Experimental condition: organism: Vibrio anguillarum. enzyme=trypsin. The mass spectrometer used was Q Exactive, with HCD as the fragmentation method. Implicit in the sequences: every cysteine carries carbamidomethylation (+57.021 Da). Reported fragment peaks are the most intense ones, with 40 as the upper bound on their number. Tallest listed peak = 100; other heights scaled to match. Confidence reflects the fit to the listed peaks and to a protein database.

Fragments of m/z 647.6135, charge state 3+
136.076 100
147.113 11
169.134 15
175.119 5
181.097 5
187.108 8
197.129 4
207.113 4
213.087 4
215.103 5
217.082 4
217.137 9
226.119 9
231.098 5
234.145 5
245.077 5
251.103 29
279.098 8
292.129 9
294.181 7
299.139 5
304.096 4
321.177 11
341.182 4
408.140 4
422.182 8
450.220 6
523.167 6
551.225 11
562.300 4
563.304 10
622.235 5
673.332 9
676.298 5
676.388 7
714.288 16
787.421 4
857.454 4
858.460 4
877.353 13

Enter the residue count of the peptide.
15 amino acid residues.

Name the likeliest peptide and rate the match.
1) DYEDVITEVYYQ(+0.98)CSR: 99%

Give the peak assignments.
175.119 -> y1+, 422.182 -> y3+, 551.225 -> y4+, 714.288 -> y5+, 877.353 -> y6+, 279.098 -> b2+, 408.140 -> b3+, 523.167 -> b4+, 622.235 -> b5+, 251.103 -> a2+, 187.108 -> int(DV-CO), 213.087 -> int(TE-H2O), 215.103 -> int(DV), 217.082 -> int(ED-CO), 231.098 -> int(TE), 245.077 -> int(ED), 136.076 -> imm(Y)

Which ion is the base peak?
For m/z 136.076, the assignment is imm(Y): the immonium ion of tyrosine.

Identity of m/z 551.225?
The m/z 551.225 peak is y4+, meaning the last 4 residues (QCSR), charge 1+.

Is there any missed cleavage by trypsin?
There are none.